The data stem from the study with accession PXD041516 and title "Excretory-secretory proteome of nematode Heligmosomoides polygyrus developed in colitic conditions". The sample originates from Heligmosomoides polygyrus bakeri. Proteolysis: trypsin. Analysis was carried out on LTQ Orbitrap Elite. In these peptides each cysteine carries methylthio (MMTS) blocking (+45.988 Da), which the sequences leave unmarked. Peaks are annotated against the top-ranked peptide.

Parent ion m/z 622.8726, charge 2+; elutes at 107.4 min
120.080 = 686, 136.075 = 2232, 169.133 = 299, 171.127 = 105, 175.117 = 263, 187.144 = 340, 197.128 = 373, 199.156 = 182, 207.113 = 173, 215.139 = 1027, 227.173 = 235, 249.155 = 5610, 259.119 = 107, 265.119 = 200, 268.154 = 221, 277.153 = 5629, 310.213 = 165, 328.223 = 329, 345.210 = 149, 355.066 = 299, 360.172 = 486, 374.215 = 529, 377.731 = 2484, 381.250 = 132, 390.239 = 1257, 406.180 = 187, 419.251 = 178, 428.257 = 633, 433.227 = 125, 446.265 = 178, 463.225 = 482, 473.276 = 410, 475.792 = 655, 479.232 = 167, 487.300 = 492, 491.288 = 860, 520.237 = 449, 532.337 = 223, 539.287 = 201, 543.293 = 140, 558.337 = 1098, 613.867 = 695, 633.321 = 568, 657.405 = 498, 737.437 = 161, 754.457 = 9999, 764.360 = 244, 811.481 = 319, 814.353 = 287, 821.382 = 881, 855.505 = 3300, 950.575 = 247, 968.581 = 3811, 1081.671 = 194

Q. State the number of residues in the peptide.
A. The peptide has 12 residues.

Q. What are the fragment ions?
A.
136.075: imm Y
169.133: int(PV-CO)
175.117: y1+
187.144: int(LT-CO)
197.128: int(PV)
215.139: int(LT)
227.173: int(LL)
277.153: b2+
310.213: int(LLT-H2O)
328.223: int(LLT)
374.215: y4+
377.731: y8++
381.250: int(PVAI)
390.239: b3+
419.251: y9-H2O++
428.257: y9++
473.276: b4-H2O+
475.792: y10-H2O++
487.300: y5+
491.288: b4+
532.337: y11-H2O++
558.337: y6+
613.867: parent-H2O++
657.405: y7+
737.437: y8-NH3+
754.457: y8+
855.505: y9+
950.575: y10-H2O+
968.581: y10+
1081.671: y11+

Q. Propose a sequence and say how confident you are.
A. YLLTPVAIAAGR, secure, 99%
Probable co-eluting peptide: EFFGMLSEER (2+), giving y4+ 520.237, y5+ 633.321, y6+ 764.360, y7+ 821.382